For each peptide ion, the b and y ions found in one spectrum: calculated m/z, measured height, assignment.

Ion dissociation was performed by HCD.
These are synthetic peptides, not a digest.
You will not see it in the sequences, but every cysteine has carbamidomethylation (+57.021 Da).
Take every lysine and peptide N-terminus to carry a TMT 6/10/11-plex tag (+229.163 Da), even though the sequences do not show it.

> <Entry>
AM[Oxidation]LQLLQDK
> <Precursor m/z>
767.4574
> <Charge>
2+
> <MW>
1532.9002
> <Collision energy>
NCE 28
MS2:
* 301.207,230 [b1]
* 376.276,999 [y1]
* 448.243,100 [b2]
* 491.303,160 [y2]
* 561.327,60 [b3]
* 619.361,190 [y3]
* 689.385,130 [b4]
* 732.445,170 [y4]
* 802.469,80 [b5]
* 845.529,100 [y5]
* 915.553,60 [b6]
* 973.588,60 [y6]
* 1043.612,20 [b7]
* 1086.672,40 [y7]
* 1158.639,110 [b8]
* 1233.707,20 [y8]

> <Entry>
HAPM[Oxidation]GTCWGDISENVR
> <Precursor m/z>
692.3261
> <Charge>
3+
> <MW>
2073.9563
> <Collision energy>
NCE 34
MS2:
* 175.119,170 [y1]
* 219.637,20 [b2++]
* 268.163,190 [b3++]
* 274.187,40 [y2]
* 341.681,380 [b4++]
* 367.229,300 [b1]
* 370.192,230 [b5++]
* 388.230,130 [y3]
* 420.715,140 [b6++]
* 438.266,849 [b2]
* 500.731,170 [b7++]
* 517.273,130 [y4]
* 535.319,20 [b3]
* 538.262,20 [y9++]
* 593.770,10 [b8++]
* 604.305,559 [y5]
* 622.281,20 [b9++]
* 679.795,190 [b10++]
* 682.354,130 [b4]
* 717.389,470 [y6]
* 739.376,70 [b5]
* 819.356,10 [y14++]
* 832.416,260 [y7]
* 840.424,100 [b6]
* 889.437,999 [y8]
* 1000.454,60 [b7]
* 1075.517,370 [y9]
* 1235.547,120 [y10]
* 1393.616,30 [y12]

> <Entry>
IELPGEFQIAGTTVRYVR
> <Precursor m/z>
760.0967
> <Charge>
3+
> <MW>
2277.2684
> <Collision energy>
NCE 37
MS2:
* 175.119,829 [y1]
* 274.187,40 [y2]
* 343.254,619 [b1]
* 437.251,80 [y3]
* 472.297,799 [b2]
* 476.272,40 [y8++]
* 511.791,80 [y9++]
* 568.333,50 [y10++]
* 585.381,989 [b3]
* 593.352,40 [y4]
* 632.362,70 [y11++]
* 705.896,330 [y12++]
* 739.455,280 [b5]
* 798.928,60 [y14++]
* 847.455,709 [y15++]
* 868.498,999 [b6]
* 894.516,50 [y7]
* 903.997,360 [y16++]
* 921.520,70 [b15++]
* 951.537,100 [y8]
* 968.518,340 [y17++]
* 1003.051,120 [b16++]
* 1015.566,300 [b7]
* 1022.574,150 [y9]
* 1052.586,170 [b17++]
* 1135.658,70 [y10]
* 1143.625,200 [b8]

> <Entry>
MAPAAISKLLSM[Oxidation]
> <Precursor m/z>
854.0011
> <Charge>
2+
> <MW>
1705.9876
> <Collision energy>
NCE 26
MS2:
* 166.053,20 [y1]
* 253.085,40 [y2]
* 361.211,420 [b1]
* 366.169,20 [y3]
* 432.248,999 [b2]
* 479.253,30 [y4]
* 529.301,20 [b3]
* 600.338,60 [b4]
* 614.878,150 [b8++]
* 638.381,60 [y10++]
* 671.420,320 [b9++]
* 673.899,50 [y11++]
* 727.962,779 [b10++]
* 771.478,539 [b11++]
* 784.459,150 [b6]
* 836.511,40 [y5]
* 871.491,30 [b7]
* 923.543,80 [y6]
* 1036.627,40 [y7]
* 1107.665,30 [y8]
* 1228.749,20 [b8]
* 1275.754,170 [y10]
* 1346.792,50 [y11]